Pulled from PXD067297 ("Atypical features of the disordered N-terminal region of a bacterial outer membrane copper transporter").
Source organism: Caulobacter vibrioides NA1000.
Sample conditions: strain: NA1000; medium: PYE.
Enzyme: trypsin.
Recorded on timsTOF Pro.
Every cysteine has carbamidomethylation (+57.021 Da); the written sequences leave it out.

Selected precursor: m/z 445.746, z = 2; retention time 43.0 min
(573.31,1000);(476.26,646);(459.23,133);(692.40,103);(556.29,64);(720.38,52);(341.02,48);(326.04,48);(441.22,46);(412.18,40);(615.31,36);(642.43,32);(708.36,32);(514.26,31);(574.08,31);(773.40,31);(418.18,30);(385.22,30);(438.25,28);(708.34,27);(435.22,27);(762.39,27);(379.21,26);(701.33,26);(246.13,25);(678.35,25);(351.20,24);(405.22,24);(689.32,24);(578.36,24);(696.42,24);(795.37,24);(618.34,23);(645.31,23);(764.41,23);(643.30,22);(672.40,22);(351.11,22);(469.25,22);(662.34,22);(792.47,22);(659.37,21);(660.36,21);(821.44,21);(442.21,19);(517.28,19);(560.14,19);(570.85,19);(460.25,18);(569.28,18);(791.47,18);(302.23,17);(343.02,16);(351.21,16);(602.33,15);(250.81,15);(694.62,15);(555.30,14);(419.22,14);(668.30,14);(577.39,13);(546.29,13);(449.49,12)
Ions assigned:
379.21	y3
459.23	y4-NH3
476.26	y4
556.29	y5-NH3
573.31	y5
659.37	b6
720.38	y6
Best hit: GLFPPFGR
Confidence: 99%
PTMs: none
Chemical formula: C44H63N11O9
Theoretical neutral mass: 889.4810 Da
Matched intensity: 58%
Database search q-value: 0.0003
From protein: DUF1353 domain-containing protein (CCNA_00582, A0A0H3C5T5)
Protein positions: 78-85
Order not fixed by the main ion series: G1-L2, G7-R8